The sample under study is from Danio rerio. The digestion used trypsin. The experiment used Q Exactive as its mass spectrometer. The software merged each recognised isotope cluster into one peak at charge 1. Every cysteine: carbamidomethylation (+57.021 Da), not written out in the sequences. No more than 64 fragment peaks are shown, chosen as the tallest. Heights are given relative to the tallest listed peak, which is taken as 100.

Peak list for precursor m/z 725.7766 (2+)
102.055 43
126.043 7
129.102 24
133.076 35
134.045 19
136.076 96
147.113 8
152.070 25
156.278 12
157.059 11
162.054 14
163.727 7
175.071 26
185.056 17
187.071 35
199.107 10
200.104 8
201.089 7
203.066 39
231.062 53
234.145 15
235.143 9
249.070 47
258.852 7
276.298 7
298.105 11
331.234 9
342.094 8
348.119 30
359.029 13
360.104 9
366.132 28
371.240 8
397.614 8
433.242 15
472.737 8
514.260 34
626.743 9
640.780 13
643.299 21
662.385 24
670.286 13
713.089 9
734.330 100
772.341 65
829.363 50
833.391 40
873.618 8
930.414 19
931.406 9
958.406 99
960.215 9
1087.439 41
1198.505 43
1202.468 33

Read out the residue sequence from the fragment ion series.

From precursor m/z 725.7766 and charge 2+, the neutral mass comes to 1449.539 Da.

Reading from the N-terminal end, the b series starts at a proton (1.007):
b? 514.260: +513.253 = an unassigned stretch
b? 643.299: +129.039 = E
b? 772.341: +129.042 = E
b? 829.363: +57.022 = G
b? 958.406: +129.043 = E
b? 1087.439: +129.033 = E
b? 1202.468: +115.029 = D
Final b -> MH+ less water: 230.07 = a mass that would fit D + D

These singly charged ions give only part of the sequence: [gap 513.253]EEGEED[gap 230.07].

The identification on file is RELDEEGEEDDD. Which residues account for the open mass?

513.253: RELD, 513.255 by calculation
230.07: DD, 230.054 by calculation
The whole peptide comes to 1449.538 Da, against 1449.539 measured.

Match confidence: confident
Peak labels:
134.045 → y1
249.070 → y2
514.260 → b4
643.299 → b5
772.341 → b6
829.363 → b7
958.406 → b8
1087.439 → b9
1202.468 → b10
231.062 → y2-H2O
371.240 → a3
930.414 → a8
360.104 → EDD internal
102.055 → immonium E